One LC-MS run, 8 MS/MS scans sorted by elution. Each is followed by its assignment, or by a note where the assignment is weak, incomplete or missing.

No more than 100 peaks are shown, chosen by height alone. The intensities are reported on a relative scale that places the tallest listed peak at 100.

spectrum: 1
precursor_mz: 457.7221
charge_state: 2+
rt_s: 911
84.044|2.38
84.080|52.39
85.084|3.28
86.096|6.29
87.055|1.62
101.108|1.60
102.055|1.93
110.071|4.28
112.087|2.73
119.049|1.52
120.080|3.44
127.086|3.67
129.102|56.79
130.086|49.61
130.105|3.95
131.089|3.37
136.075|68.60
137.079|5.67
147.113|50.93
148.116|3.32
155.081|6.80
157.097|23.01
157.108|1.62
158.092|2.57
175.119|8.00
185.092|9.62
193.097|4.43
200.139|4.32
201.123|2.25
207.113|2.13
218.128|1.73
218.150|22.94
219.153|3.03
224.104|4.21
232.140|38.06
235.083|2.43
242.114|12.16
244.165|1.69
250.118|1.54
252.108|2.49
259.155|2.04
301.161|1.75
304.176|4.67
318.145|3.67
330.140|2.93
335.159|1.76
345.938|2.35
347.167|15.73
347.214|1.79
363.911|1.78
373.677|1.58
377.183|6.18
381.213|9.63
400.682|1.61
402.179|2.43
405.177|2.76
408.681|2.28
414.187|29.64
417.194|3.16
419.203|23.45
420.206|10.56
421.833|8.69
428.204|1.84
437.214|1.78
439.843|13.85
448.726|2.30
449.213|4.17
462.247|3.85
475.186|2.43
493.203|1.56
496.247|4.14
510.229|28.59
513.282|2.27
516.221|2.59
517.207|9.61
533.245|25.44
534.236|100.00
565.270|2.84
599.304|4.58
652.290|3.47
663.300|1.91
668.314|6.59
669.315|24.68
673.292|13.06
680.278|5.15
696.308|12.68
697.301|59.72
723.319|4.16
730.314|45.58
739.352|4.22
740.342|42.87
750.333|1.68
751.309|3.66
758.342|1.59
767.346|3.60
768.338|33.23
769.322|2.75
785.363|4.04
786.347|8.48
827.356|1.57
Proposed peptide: RFDN[Deamidated]YAK
Estimated probability: 99%
Modified residues: deamidation on N4
Precursor mass error: +0.3 ppm
Intensity explained: 59%
Cleavages seen: 6 of 6
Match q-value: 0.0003
Order not shown by the fragments: none
Marked peaks:
- imm K-17, 84.080
- imm K-17 isotope, 85.084
- imm K, 101.108
- imm R-17, 112.087
- imm F, 120.080
- y1-18, 129.102
- y1-17, 130.086
- y1-18 isotope, 130.105
- y1-17 isotope, 131.089
- imm Y, 136.075
- imm Y isotope, 137.079
- y1, 147.113
- y1 isotope, 148.116
- y2-18, 200.139
- y2-17, 201.123
- y2, 218.150
- y2 isotope, 219.153
- b2, 304.176
- y3, 381.213
- b3-17, 402.179
- b3, 419.203
- b3 isotope, 420.206
- precursor-18^2, 448.726
- precursor-17^2, 449.213
- y4, 496.247
- b4-18, 516.221
- b4-17, 517.207
- b4, 534.236
- b5-17, 680.278
- b5, 697.301
- y6-18, 740.342
- b6-18, 750.333
- b6-17, 751.309
- y6, 758.342
- b6, 768.338

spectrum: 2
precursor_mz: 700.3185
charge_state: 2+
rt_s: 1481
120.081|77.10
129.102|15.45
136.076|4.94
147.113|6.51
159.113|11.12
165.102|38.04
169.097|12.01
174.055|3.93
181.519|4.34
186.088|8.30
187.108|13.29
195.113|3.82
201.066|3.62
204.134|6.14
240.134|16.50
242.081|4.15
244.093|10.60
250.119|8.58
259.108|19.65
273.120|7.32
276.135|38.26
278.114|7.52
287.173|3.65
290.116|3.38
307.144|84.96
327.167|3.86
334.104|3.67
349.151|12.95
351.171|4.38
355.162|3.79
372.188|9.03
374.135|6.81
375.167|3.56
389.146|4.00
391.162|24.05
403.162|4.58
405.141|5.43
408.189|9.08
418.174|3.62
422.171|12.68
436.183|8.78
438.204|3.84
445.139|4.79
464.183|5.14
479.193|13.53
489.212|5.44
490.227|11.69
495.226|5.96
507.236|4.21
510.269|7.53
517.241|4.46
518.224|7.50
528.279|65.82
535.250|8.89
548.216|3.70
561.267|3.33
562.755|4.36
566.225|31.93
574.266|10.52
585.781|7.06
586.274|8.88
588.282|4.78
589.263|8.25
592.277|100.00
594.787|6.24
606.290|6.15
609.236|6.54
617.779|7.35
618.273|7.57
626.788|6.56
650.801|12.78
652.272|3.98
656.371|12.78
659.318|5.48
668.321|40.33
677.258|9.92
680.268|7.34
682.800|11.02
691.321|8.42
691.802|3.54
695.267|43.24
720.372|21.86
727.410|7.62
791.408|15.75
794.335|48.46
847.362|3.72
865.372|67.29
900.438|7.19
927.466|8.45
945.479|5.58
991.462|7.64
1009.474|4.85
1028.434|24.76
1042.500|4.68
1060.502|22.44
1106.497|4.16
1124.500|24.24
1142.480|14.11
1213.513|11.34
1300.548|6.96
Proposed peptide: FQDW[Dioxidation]AKPGSM[Oxidation]GK
Estimated probability: 90%
Modified residues: dioxidation on W4 and oxidation on M10
Precursor mass error: -1.0 ppm
Intensity explained: 46%
Cleavages seen: 11 of 11
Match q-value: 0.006
Order not shown by the fragments: none
Marked peaks:
- imm F, 120.081
- y1-18, 129.102
- y1, 147.113
- y2-17, 187.108
- y2, 204.134
- b2-17, 259.108
- b2, 276.135
- y3-64, 287.173
- y3, 351.171
- b3-17, 374.135
- b3, 391.162
- internal DW[Dioxidation]A, 405.141
- y4, 438.204
- y5, 495.226
- y6-64, 528.279
- y10^2, 562.755
- y6-18, 574.266
- y6, 592.277
- y11-64^2, 594.787
- b4, 609.236
- y11-18^2, 617.779
- y11^2, 626.788
- a5, 652.272
- y7-64, 656.371
- precursor-64^2, 668.321
- b5, 680.268
- precursor-18^2, 691.321
- precursor-17^2, 691.802
- y7, 720.372
- y8-64, 727.410
- y8, 791.408
- y9-64, 945.479
- y9-18, 991.462
- y9, 1009.474
- y10-64, 1060.502
- y10-18, 1106.497
- y10, 1124.500

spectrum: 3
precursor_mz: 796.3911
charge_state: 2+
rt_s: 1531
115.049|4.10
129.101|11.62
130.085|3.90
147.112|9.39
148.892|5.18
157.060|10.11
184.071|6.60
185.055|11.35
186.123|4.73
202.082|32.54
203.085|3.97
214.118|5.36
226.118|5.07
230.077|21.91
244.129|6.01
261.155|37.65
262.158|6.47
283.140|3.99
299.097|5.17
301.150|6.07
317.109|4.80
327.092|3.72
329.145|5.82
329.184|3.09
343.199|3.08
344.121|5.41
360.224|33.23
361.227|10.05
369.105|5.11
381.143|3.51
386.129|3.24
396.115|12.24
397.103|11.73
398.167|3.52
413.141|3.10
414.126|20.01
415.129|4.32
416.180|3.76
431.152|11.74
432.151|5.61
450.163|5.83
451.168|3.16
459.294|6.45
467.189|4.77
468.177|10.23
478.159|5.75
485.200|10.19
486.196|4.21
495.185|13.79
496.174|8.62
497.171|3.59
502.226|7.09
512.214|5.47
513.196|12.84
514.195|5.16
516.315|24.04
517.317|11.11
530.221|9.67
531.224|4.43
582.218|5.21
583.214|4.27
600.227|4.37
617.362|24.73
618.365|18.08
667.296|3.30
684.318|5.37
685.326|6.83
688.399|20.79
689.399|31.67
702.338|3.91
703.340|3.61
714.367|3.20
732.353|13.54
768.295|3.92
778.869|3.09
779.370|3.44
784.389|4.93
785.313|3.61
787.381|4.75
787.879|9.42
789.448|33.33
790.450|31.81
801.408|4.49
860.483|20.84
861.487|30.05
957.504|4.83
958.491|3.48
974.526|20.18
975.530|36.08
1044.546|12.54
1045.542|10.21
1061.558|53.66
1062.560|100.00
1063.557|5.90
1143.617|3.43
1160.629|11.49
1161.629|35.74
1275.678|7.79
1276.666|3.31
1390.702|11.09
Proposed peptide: no reliable match

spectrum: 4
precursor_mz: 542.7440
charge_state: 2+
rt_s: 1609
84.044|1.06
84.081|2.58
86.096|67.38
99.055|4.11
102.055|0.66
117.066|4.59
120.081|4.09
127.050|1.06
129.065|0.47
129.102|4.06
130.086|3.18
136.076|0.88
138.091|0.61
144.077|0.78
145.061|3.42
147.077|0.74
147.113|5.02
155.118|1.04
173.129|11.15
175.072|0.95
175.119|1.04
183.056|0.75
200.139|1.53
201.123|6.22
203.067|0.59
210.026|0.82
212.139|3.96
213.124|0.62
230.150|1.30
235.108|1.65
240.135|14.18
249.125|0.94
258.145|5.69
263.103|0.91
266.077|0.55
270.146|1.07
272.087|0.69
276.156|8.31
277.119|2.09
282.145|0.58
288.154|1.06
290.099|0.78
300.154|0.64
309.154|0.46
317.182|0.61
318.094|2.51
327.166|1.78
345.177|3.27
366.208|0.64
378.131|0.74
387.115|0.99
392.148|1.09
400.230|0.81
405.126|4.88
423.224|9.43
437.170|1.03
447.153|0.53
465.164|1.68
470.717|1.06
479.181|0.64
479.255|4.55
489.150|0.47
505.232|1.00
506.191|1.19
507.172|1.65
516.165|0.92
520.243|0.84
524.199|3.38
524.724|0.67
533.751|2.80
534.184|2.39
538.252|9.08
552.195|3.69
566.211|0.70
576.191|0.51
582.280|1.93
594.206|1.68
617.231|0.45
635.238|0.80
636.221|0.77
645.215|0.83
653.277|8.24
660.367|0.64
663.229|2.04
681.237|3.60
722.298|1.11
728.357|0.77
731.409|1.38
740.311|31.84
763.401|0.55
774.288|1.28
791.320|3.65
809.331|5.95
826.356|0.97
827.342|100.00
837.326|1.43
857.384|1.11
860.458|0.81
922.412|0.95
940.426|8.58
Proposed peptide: GSISSN[Deamidated]DFEK
Estimated probability: 99%
Modified residues: deamidation on N6
Precursor mass error: +1.3 ppm
Intensity explained: 84%
Cleavages seen: 8 of 9
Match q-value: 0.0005
Order not shown by the fragments: G1-S2
Marked peaks:
- imm E-18, 84.044
- imm K-17, 84.081
- imm L/I, 86.096
- imm E, 102.055
- a2, 117.066
- imm F, 120.081
- b2-18, 127.050
- y1-18, 129.102
- y1-17, 130.086
- b2, 145.061
- internal SS-28, 147.077
- y1, 147.113
- internal SI-28, 173.129
- internal SS, 175.072
- internal SI, 201.123
- internal SN[Deamidated], 203.067
- a3, 230.150
- internal DF-28, 235.108
- b3-18, 240.135
- internal FE-28, 249.125
- b3, 258.145
- internal DF, 263.103
- internal SIS-18, 270.146
- internal SSN[Deamidated]-18, 272.087
- y2, 276.156
- internal FE, 277.119
- internal SIS, 288.154
- internal SSN[Deamidated], 290.099
- a4, 317.182
- internal SN[Deamidated]D, 318.094
- b4-18, 327.166
- b4, 345.177
- internal N[Deamidated]DF, 378.131
- internal DFE, 392.148
- internal SSN[Deamidated]D, 405.126
- y3, 423.224
- internal SN[Deamidated]DF, 465.164
- y8^2, 470.717
- y9-18^2, 505.232
- internal N[Deamidated]DFE, 507.172
- y4-18, 520.243
- y4, 538.252
- y5, 653.277
- y6-18, 722.298
- y6, 740.311
- b8-18, 791.320
- b8, 809.331
- y7, 827.342
- y8-18, 922.412
- y8, 940.426

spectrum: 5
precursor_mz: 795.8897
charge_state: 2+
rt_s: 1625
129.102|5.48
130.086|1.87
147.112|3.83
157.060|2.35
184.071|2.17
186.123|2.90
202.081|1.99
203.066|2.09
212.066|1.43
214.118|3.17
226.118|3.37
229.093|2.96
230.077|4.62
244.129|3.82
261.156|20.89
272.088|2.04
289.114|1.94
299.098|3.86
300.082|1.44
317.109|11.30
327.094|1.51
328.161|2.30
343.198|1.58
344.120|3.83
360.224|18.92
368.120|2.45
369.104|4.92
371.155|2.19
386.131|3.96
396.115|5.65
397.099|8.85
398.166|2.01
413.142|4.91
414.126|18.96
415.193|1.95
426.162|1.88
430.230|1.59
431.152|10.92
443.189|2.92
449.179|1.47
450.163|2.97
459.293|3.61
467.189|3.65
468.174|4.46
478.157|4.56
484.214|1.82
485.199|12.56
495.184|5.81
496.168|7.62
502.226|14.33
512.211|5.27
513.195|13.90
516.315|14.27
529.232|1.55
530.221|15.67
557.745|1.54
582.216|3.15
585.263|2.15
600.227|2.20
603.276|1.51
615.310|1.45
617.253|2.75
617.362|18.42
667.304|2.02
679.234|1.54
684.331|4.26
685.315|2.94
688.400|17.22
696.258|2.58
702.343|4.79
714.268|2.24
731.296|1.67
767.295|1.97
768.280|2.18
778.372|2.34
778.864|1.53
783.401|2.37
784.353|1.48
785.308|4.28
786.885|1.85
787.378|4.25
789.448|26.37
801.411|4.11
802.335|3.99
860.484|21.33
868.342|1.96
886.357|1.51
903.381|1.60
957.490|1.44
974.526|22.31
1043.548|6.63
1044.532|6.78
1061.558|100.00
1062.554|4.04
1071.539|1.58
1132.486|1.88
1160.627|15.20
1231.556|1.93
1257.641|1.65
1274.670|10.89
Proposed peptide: SNN[Deamidated]NVSNATATGVVNK
Estimated probability: 55%
Close rivals: SN[Deamidated]NNVSNATATGVVNK - 40%
Marked peaks, assuming the first:
- y1-18, 129.102
- y1-17, 130.086
- y1, 147.112
- b2-18, 184.071
- internal NV-28, 186.123
- b2, 202.081
- internal NV, 214.118
- internal NN[Deamidated], 230.077
- y2-17, 244.129
- y2, 261.156
- a3, 289.114
- b3-18, 299.098
- b3-17, 300.082
- b3, 317.109
- y3-17, 343.198
- internal NN[Deamidated]N, 344.120
- y3, 360.224
- b4-18, 413.142
- b4-17, 414.126
- internal NVSN, 415.193
- b4, 431.152
- internal NN[Deamidated]NV, 443.189
- y4, 459.293
- a5, 502.226
- b5-18, 512.211
- b5-17, 513.195
- y5, 516.315
- b5, 530.221
- b6-17, 600.227
- b6, 617.253
- y6, 617.362
- y7, 688.400
- b7-17, 714.268
- b7, 731.296
- b8-17, 785.308
- precursor-18^2, 786.885
- precursor-17^2, 787.378
- y8, 789.448
- b8, 802.335
- y9, 860.484
- b9-17, 886.357
- b9, 903.381
- y10, 974.526
- y11-18, 1043.548
- y11-17, 1044.532
- y11, 1061.558
- y11 isotope, 1062.554
- b12, 1132.486
- y12, 1160.627
- b13, 1231.556
- y13-17, 1257.641
- y13, 1274.670

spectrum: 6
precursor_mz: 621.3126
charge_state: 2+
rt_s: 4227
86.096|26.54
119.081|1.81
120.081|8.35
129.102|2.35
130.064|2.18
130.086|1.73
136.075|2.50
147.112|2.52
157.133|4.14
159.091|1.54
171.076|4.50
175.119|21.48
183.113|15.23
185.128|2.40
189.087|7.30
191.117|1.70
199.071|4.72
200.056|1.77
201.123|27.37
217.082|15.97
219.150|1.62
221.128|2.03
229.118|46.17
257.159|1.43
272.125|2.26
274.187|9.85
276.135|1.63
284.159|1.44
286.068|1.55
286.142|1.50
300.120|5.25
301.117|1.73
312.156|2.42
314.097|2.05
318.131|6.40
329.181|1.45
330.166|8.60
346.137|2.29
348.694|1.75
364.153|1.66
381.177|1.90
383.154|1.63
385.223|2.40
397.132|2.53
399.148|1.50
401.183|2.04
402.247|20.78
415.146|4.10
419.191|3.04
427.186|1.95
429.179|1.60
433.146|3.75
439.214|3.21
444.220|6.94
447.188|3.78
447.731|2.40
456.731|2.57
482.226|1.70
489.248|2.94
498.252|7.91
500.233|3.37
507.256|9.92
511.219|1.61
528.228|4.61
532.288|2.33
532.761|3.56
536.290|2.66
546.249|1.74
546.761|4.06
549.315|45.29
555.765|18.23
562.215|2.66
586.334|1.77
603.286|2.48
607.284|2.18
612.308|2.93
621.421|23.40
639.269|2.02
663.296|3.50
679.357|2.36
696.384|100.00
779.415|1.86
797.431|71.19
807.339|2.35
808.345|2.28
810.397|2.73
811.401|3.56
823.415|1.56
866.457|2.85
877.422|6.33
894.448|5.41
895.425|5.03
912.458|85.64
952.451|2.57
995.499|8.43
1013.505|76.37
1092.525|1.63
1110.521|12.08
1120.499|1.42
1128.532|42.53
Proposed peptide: IDTN[Deamidated]TFFQVR
Estimated probability: 99%
Modified residues: deamidation on N4
Precursor mass error: +1.5 ppm
Intensity explained: 80%
Cleavages seen: 9 of 9
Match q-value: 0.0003
Order not shown by the fragments: none
Marked peaks:
- imm L/I, 86.096
- imm F, 120.081
- y1, 175.119
- internal DT-28, 189.087
- internal DT-18, 199.071
- a2, 201.123
- internal DT, 217.082
- b2, 229.118
- y2-17, 257.159
- y2, 274.187
- internal FQ, 276.135
- internal TN[Deamidated]T-18, 300.120
- b3-18, 312.156
- internal TN[Deamidated]T, 318.131
- b3, 330.166
- internal N[Deamidated]TF-18, 346.137
- y5^2, 348.694
- internal N[Deamidated]TF, 364.153
- y3-17, 385.223
- y3, 402.247
- b4-18, 427.186
- y7-18^2, 447.731
- y7^2, 456.731
- y8-18^2, 498.252
- y8^2, 507.256
- internal N[Deamidated]TFF, 511.219
- b5-18, 528.228
- y4-17, 532.288
- y4, 549.315
- y9-18^2, 555.765
- precursor-18^2, 612.308
- y5-17, 679.357
- y5, 696.384
- y6-18, 779.415
- y6, 797.431
- y7-18, 894.448
- y7-17, 895.425
- y7, 912.458
- y8-18, 995.499
- y8, 1013.505
- y9-18, 1110.521
- y9, 1128.532

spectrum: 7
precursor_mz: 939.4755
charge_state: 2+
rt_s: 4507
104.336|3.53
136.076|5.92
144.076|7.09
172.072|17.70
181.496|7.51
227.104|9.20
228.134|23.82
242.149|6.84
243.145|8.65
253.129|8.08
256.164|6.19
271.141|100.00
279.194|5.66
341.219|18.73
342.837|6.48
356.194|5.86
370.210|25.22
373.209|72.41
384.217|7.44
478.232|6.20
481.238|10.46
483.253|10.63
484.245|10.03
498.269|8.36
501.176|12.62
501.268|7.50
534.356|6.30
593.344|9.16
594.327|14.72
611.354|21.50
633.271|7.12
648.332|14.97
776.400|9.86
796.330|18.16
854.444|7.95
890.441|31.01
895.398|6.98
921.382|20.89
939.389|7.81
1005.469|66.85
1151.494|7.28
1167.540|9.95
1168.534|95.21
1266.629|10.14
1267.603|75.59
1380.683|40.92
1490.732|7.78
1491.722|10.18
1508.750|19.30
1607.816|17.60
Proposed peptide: NGVVQLVYN[Deamidated]NQFQPEK
Estimated probability: 90%
Close rivals: NGVVQLVYNN[Deamidated]QFQPEK - 5%
Modified residues: deamidation on N9
Precursor mass error: +2.4 ppm
Intensity explained: 84%
Cleavages seen: 12 of 15
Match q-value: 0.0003
Order not shown by the fragments: N1-G2, P14-K16
Marked peaks, assuming the first:
- imm Y, 136.076
- a2, 144.076
- b2, 172.072
- internal PE, 227.104
- internal VQ, 228.134
- internal QL, 242.149
- a3, 243.145
- b3-18, 253.129
- internal GVV, 256.164
- b3, 271.141
- internal VQL, 341.219
- b4, 370.210
- y3, 373.209
- b5-17, 481.238
- y4-18, 483.253
- y4-17, 484.245
- b5, 498.269
- y4, 501.268
- b6-18, 593.344
- b6-17, 594.327
- b6, 611.354
- y5, 648.332
- y6, 776.400
- y7, 890.441
- y8, 1005.469
- y9-17, 1151.494
- y9, 1168.534
- y10, 1267.603
- y11, 1380.683
- y12-18, 1490.732
- y12-17, 1491.722
- y12, 1508.750
- y13, 1607.816

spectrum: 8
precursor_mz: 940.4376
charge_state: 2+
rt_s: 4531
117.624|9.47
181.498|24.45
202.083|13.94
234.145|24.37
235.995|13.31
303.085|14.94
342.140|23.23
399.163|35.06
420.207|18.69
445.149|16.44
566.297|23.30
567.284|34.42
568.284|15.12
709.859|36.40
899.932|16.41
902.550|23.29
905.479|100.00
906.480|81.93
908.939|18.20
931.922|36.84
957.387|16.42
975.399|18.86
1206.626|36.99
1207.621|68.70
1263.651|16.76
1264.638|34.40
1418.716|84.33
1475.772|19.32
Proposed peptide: SGGM[Oxidation]GGPGGPGFPLQFGQ[Deamidated]SK
Estimated probability: 80%
Close rivals: SGGM[Oxidation]GGPGGPGFPLQ[Deamidated]FGQSK - 5%; none of these - 15%
Marked peaks, assuming the first:
- b3, 202.083
- y2, 234.145
- b5-64, 342.140
- b6-64, 399.163
- y4, 420.207
- b6-18, 445.149
- y5, 567.284
- y5 isotope, 568.284
- y8, 905.479
- y8 isotope, 906.480
- precursor-17^2, 931.922
- b12-18, 957.387
- b12, 975.399
- y11, 1206.626
- y12, 1263.651

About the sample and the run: The sample material stems from Lathyrus oleraceus. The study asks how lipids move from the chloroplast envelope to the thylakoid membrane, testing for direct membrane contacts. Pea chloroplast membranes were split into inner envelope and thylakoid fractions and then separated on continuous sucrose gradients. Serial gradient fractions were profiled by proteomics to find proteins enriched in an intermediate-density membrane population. The sample: material: chloroplast membrane fraction; extract: sucrose gradient membrane fraction, in-gel tryptic digest. Protease: trypsin. The experiment used Orbitrap Eclipse as its mass spectrometer.